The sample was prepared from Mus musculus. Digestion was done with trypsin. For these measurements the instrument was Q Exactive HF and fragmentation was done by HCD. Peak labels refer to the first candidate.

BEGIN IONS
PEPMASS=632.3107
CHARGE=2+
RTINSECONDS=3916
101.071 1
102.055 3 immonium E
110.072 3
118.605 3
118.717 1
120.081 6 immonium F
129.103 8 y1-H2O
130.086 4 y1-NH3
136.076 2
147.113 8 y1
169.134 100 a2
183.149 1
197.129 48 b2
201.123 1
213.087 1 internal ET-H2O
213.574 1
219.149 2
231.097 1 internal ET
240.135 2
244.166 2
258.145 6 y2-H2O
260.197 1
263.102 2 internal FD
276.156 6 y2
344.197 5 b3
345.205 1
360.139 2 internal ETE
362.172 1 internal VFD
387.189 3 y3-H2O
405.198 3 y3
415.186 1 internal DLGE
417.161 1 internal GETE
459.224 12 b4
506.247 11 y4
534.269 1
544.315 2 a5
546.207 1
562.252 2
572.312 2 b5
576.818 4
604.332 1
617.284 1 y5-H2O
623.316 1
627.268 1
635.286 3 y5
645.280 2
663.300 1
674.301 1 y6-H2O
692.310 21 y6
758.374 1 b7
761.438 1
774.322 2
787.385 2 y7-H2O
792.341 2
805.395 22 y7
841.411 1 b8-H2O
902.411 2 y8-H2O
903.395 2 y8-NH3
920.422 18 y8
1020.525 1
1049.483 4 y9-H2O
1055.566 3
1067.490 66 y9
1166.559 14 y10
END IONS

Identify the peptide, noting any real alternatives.
1) PVFDLGETEEK	0.99

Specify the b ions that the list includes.
b2, b3, b4, b5 and b7.